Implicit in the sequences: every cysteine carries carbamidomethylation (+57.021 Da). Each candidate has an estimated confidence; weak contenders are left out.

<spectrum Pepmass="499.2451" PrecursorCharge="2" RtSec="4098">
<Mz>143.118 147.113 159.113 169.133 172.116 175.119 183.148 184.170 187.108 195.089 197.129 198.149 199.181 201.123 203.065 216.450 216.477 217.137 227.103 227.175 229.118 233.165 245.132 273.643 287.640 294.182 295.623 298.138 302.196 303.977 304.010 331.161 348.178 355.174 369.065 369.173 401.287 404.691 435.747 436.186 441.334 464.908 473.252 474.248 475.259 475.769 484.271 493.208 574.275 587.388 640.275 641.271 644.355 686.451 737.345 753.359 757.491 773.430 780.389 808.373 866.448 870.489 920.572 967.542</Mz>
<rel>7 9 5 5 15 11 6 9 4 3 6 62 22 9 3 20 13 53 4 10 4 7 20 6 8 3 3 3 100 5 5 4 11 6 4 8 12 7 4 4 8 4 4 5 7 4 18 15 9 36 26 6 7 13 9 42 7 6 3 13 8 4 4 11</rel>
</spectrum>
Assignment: MLLFGCEK
Confidence in the match: 99%
Also possible: nothing close
PTMs: only the fixed ones
Precursor mass error: -1.6 ppm
Explained intensity: 23%
Bonds covered: 6 of 7
Source protein: Golgin A4 (GOLGA4, A0A3Q1N365)
Ions assigned:
ion	m/z
y1	147.113
y3	436.186
y4	493.208
y5	640.275
y6	753.359
y7	866.448
b2	245.132
a2	217.137

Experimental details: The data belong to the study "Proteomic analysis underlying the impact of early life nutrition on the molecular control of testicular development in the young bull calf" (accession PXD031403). The sample was obtained from Bos taurus. Recorded for this sample: material: testes parenchyma. Peptides were produced with trypsin as the protease. Setup: Q Exactive, HCD.